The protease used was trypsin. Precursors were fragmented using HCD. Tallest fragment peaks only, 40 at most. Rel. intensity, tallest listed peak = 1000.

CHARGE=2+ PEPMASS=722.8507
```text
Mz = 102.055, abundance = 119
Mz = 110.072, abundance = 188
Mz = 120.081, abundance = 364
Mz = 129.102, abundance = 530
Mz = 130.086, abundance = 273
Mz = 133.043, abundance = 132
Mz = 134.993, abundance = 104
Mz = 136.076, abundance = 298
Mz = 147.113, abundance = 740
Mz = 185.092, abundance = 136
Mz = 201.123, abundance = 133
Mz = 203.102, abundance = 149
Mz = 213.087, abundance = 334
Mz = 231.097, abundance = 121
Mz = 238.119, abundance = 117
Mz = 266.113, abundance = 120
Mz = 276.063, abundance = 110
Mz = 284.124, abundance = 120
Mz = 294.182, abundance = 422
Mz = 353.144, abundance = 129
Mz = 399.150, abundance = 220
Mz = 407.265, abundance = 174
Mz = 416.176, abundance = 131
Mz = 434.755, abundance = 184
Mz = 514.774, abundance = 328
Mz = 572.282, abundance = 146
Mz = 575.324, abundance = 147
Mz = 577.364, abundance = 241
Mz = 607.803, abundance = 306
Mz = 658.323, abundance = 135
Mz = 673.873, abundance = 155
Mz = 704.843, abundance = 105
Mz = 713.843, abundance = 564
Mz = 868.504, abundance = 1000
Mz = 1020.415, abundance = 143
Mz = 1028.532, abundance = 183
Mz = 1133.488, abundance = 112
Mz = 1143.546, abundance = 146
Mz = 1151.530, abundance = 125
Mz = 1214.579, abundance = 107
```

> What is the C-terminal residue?
That is lysine (K).

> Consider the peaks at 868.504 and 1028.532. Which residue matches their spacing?
The match is cysteine (C) with carbamidomethylation: gap 160.028, residue mass 160.031.

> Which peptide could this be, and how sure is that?
ETADC(cam)PGHGLLFK, high, 99%

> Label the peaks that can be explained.
102.06 = a1 | 110.07 = immonium H | 120.08 = immonium F | 129.10 = y1-H2O | 130.09 = y1-NH3 | 133.04 = immonium C(cam) | 147.11 = y1 | 203.10 = a2 | 213.09 = b2-H2O | 231.10 = b2 | 276.06 = internal DC(cam) | 284.12 = b3-H2O | 294.18 = y2 | 399.15 = b4-H2O | 407.27 = y3 | 434.76 = y8²⁺ | 514.77 = y9²⁺ | 572.28 = y10²⁺ | 577.36 = y5 | 607.80 = y11²⁺ | 658.32 = y12²⁺ | 713.84 = precursor-H2O²⁺ | 868.50 = y8 | 1020.42 = b10-H2O | 1028.53 = y9 | 1133.49 = b11-H2O | 1143.55 = y10 | 1151.53 = b11 | 1214.58 = y11

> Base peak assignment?
The signal at m/z 868.504 is annotated y8: the last 8 residues (PGHGLLFK), charge 1+.

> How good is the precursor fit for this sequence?
We calculate m/z 722.8481, so the error is +3.6 ppm.

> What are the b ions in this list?
b2 and b11.

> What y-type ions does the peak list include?
y1, y2, y3, y5, y8, y9, y10, y11 and y12.